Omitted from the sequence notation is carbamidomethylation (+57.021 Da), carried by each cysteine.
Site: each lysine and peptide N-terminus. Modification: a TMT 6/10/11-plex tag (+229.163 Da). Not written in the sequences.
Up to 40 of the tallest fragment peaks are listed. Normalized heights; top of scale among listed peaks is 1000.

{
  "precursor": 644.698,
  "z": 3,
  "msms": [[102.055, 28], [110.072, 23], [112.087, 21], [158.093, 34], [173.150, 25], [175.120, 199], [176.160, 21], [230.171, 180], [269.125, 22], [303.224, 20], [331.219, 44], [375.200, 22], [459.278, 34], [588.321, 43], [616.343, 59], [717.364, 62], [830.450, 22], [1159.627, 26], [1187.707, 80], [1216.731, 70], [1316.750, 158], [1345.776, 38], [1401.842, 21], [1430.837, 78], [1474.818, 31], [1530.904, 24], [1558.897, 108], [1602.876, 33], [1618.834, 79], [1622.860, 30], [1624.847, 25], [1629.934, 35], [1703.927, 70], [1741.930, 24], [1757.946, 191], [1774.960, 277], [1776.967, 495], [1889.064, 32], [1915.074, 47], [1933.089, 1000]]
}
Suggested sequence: TQEELKELQAER, probability 99%
Modifications: only the fixed ones
Formula: C77[13C]8H144N20[15N]2O28
Matched intensity: 26%
Cleavages seen: 9 of 11
From protein: Cingulin (CGN, Q9P2M7)
Residues: 637-648
Residues the ladder does not order: L8-Q9, A10-E11
Ion assignments:
175.120  y1
375.200  y3
616.343  y5
331.219  b1
459.278  b2
588.321  b3
717.364  b4
830.450  b5
1187.707  b6
1316.750  b7
158.093  y1-NH3
303.224  a1
102.055  E immonium
112.087  R-NH3 immonium
230.171  cleaved tag

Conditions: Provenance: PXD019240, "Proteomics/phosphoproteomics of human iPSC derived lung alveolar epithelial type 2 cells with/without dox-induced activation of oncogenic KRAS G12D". The sample analysed here came from Homo sapiens. Recorded for this sample: strain: iPSC line with NKX2-1 GFP and SFTPC tdTomato reporters; material: iPSC-derived alveolar epithelial type 2 cells; genotype: doxycycline-inducible KRAS G12D in AAVS1; extract: whole proteome; tmt mix: doxycycline vs vehicle. The protease used was trypsin. Data acquired on Q Exactive HF-X. Peaks come from MaxQuant's processed lists, in which most multiply charged fragments are given as 1+.